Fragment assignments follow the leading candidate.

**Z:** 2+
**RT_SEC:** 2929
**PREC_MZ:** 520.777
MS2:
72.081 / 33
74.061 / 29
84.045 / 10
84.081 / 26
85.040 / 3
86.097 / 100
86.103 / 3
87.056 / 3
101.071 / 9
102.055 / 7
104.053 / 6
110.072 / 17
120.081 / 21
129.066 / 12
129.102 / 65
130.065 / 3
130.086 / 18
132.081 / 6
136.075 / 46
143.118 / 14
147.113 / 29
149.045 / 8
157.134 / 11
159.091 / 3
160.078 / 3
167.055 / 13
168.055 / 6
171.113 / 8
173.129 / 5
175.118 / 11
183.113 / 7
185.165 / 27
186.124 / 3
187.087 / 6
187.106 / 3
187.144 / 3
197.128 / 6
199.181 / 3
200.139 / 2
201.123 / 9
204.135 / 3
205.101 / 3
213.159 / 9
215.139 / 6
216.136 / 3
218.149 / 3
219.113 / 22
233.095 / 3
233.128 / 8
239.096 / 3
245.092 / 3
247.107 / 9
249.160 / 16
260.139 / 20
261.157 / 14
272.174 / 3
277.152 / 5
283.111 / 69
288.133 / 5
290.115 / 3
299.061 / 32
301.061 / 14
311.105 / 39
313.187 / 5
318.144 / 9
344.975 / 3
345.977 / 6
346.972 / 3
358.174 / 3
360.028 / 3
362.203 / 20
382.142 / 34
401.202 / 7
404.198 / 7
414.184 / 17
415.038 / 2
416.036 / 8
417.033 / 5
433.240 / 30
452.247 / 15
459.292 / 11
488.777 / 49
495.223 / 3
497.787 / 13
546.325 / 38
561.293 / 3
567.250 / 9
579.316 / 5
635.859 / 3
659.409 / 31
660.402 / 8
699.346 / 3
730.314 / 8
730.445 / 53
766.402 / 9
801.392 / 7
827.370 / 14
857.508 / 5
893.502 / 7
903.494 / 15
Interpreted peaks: L/I immonium (86.097); a2 (283.111); y1-H2O (129.102); y8 (730.445); prec-CH4SO 2+ (488.777); Y immonium (136.075); b2 (311.105); y6 (546.325); b3 (382.142); y7 (659.409); y5 (433.240); T immonium (74.061); y1 (147.113); K-NH3 immonium (84.081); y4 (362.203); y1-NH3 (130.086); y3 (261.157); b2-CH4SO (247.107); b3-CH4SO (318.144); y9 (893.502); M immonium (104.053); y2-H2O (186.124); y2 (204.135); y2-NH3 (187.106); b4 (495.223)
Best match: M(ox)YAIIATGGK 99%
PTMs: oxidation on M1; Elemental formula: C46H77N11O14S; Calculated monoisotopic mass: 1039.5372 Da; Bond coverage: 9 of 9; Order not fixed by the main ion series: none

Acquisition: Protease for the digest: trypsin.